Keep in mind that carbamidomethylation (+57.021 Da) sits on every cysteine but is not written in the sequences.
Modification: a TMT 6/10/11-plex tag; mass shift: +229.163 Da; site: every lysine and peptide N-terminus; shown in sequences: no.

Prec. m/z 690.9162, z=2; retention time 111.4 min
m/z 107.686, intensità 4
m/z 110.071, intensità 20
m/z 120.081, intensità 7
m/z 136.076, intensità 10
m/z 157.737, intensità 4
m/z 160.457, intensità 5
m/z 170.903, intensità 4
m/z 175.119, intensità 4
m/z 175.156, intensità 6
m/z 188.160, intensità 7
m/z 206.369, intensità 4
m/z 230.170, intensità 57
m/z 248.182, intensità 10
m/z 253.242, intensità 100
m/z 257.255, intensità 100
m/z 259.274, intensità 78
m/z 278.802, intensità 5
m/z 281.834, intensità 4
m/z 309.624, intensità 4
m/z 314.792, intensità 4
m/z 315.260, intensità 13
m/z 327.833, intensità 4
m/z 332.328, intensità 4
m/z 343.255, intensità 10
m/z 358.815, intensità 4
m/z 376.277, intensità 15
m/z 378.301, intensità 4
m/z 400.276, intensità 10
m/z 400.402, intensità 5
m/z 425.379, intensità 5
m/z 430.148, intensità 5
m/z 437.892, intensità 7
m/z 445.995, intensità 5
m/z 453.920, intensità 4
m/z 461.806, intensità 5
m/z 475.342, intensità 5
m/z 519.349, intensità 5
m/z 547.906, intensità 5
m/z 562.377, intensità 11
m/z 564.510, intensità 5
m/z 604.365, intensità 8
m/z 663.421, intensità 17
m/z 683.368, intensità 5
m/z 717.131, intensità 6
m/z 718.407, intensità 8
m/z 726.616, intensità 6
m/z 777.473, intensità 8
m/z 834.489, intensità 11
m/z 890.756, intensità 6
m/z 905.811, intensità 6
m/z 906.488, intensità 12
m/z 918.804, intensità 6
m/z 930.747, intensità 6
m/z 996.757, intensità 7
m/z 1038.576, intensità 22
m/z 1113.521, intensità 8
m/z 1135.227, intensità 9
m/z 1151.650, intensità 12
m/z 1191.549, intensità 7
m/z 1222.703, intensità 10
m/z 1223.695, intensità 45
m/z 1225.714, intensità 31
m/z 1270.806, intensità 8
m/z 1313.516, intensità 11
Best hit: LGFGNTSVK
P(correct): 99%
Modified residues: only the fixed ones; Formula: C57[13C]8H107N13[15N]2O17; Calculated mass: 1379.8178 Da; Precursor error: +0.0 ppm; Intensity explained: 26%; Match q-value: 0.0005; Protein match: Chromatin target of PRMT1 protein C-terminal domain-containing protein (AM593_05194, A0A3L5TT21); Neutral mass: 1379.818 Da; Stretches of unproven order: none
Fragment matches: 120.08 [F immonium] | 230.17 [whole tag] | 315.26 [a1] | 343.26 [b1] | 376.28 [y1] | 400.28 [b2] | 475.34 [y2] | 519.35 [a3] | 562.38 [y3] | 604.37 [b4] | 663.42 [y4] | 718.41 [b5] | 777.47 [y5] | 834.49 [y6] | 906.49 [b7] | 1038.58 [y8]

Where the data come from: Sampled organism(s): Mytilus galloprovincialis. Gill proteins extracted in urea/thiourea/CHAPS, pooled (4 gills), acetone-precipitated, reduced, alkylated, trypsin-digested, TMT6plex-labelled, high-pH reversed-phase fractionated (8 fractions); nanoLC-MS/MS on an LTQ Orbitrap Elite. Recorded for this sample: run type: fraction series; material: gills; mixed conditions: control, solvent control (acetone) and TDCPP 10 µg/L at 7 and 28 days; extract: high pH reversed-phase peptide fraction; fraction: fraction 8. Digestion of the proteins employed trypsin. For these measurements the instrument was LTQ Orbitrap Elite.